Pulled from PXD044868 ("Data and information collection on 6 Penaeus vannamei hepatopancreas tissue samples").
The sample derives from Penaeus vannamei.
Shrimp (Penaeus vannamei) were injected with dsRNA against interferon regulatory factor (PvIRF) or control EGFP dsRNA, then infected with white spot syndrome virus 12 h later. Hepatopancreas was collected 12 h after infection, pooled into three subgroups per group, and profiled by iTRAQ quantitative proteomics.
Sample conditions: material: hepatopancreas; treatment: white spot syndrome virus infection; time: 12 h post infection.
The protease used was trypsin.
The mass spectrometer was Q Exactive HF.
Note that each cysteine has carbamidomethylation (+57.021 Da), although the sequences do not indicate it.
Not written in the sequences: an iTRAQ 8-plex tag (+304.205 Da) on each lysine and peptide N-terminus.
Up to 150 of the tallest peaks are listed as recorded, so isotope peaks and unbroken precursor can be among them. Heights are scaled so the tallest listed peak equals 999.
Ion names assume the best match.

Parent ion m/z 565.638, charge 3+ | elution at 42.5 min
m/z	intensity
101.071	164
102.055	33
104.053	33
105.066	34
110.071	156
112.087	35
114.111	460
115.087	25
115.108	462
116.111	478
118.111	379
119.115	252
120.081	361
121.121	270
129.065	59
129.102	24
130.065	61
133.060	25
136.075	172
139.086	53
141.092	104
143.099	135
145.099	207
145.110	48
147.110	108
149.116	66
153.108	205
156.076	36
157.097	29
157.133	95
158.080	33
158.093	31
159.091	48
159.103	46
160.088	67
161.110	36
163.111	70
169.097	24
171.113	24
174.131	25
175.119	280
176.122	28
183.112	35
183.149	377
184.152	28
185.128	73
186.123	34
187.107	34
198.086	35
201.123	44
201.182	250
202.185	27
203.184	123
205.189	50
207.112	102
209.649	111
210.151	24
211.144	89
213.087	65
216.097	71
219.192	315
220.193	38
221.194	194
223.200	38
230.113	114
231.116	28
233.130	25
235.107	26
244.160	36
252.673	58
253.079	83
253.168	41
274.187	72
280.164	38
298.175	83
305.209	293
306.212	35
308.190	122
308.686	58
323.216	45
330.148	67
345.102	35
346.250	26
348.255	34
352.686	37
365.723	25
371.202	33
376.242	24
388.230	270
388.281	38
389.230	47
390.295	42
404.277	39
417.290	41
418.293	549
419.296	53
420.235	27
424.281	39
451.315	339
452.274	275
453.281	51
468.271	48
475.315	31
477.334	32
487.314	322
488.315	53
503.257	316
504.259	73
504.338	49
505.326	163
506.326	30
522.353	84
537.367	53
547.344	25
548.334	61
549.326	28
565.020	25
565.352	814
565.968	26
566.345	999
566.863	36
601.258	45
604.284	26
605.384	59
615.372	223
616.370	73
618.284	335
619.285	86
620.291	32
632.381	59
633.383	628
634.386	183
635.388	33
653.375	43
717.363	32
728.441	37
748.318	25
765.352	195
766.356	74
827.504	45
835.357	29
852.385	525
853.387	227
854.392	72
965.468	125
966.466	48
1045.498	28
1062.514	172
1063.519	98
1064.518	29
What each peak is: 101.071 (imm Q), 112.087 (imm R-17), 114.111 (reporter ion), 115.108 (reporter ion), 116.111 (reporter ion), 118.111 (reporter ion), 119.115 (reporter ion), 121.121 (reporter ion), 158.093 (y1-17), 175.119 (y1), 176.122 (y1 M+1), 183.112 (internal-LS-18), 183.149 (internal-PL-28), 184.152 (internal-PL-28 M+1), 198.086 (internal-SQ-18), 201.123 (internal-LS), 207.112 (internal-SF-28), 211.144 (internal-PL), 216.097 (internal-SQ), 235.107 (internal-SF), 274.187 (y2), 280.164 (internal-PLS-18), 298.175 (internal-PLS), 345.102 (internal-N[Deamidated]DN), 371.202 (y3-17), 388.230 (y3), 389.230 (y3 M+1), 418.293 (b1), 419.296 (b1 M+1), 477.334 (a2), 487.314 (b2-18), 488.315 (b2-18 M+1), 503.257 (y4), 504.259 (y4 M+1), 505.326 (b2), 506.326 (b2 M+1), 601.258 (y5-17), 615.372 (b3-18), 616.370 (b3-18 M+1), 618.284 (y5), 619.285 (y5 M+1), 620.291 (y5 M+2), 633.383 (b3), 634.386 (b3 M+1), 635.388 (b3 M+2), 748.318 (y6-17), 765.352 (y6), 766.356 (y6 M+1), 835.357 (y7-17), 852.385 (y7), 853.387 (y7 M+1), 854.392 (y7 M+2), 965.468 (y8), 966.466 (y8 M+1), 1045.498 (y9-17), 1062.514 (y9), 1063.519 (y9 M+1), 1064.518 (y9 M+2)
Assignment: LSQPLSFN[Deamidated]DNVR
Confidence: 0.99
PTMs: deamidation on N8
Matched intensity: 52%
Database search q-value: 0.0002
Observed mass: 1693.892 Da
Stretches of unproven order: none